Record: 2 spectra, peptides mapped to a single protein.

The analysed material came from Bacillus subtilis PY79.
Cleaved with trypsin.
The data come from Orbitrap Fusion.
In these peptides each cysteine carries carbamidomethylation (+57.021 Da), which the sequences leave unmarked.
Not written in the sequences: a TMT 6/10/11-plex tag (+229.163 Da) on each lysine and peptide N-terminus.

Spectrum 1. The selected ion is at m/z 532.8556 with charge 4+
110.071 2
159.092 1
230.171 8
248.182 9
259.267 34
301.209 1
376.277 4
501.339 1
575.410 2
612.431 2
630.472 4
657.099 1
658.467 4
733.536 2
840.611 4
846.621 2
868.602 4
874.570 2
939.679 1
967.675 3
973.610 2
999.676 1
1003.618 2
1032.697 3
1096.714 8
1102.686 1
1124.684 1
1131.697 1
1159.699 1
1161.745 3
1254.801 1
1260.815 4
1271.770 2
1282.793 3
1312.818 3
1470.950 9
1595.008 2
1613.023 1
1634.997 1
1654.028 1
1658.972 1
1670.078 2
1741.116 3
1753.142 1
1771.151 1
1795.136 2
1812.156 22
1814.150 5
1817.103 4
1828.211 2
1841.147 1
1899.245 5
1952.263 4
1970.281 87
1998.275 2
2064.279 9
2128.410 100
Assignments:
- 376.277: y1 +K
- 733.536: y2 +K
- 846.621: y3 +L
- 1032.697: y4 +W
- 1161.745: y5 +E
- 1260.815: y6 +V
- 1470.950: y8 +PI
- 1828.211: y9 +K
- 301.209: b1 +A
- 658.467: b2 +K
- 868.602: b4 +PI
- 967.675: b5 +V
- 1096.714: b6 +E
- 1282.793: b7 +W
- 1753.142: b9 +LK
- 630.472: a2
- 840.611: a4
- 939.679: a5
- 1254.801: a7
- 2128.410: parent
- 159.092: imm W
- 230.171: cleaved tag
First choice: AKPIVEWLKK (99%)

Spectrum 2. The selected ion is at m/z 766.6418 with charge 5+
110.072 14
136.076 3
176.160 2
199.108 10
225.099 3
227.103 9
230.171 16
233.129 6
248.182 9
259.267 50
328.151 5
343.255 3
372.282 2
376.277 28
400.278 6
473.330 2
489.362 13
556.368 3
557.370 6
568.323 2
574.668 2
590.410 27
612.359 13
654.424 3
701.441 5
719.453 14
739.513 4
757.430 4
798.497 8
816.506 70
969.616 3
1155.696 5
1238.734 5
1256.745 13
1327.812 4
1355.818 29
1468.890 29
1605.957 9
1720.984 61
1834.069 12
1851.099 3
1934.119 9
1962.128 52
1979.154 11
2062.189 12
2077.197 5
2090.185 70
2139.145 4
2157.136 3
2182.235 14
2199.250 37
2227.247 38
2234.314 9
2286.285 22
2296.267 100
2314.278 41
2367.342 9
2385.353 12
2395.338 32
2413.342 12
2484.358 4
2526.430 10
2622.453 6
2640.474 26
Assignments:
- 376.277: y1 +K
- 489.362: y2 +I
- 590.410: y3 +T
- 719.453: y4 +E
- 816.506: y5 +P
- 400.278: b2 +GL
- 612.359: b4 +PD
- 969.616: b5 +K
- 1155.696: b6 +W
- 1256.745: b7 +T
- 1355.818: b8 +V
- 1468.890: b9 +L
- 1605.957: b10 +H
- 1720.984: b11 +D
- 1834.069: b12 +L
- 1962.128: b13 +Q
- 2090.185: b14 +Q
- 2227.247: b15 +H
- 2314.278: b16 +S
- 2413.342: b17 +V
- 2526.430: b18 +I
- 2640.474: b19 +N
- 701.441: y4-H2O
- 798.497: y5-H2O
- 1238.734: b7-H2O
- 2296.267: b16-H2O
- 2395.338: b17-H2O
- 2622.453: b19-H2O
- 372.282: a2
- 1327.812: a8
- 2062.189: a14
- 2199.250: a15
- 2286.285: a16
- 2385.353: a17
- 199.108: int. PE-CO
- 225.099: int. HS
- 227.103: int. PE
- 328.151: int. PET
- 110.072: imm H
- 136.076: imm Y
- 230.171: cleaved tag
First choice: GLPDKWTVLHDLQQHSVINPYIPETIK (99%)

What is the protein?
Endospore coat-associated protein YheC (yheC, O07544).

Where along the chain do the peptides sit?
AKPIVEWLKK (85-94), GLPDKWTVLHDLQQHSVINPYIPETIK (104-130).

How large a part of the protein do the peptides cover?
37 of 363 amino acid residues (10%).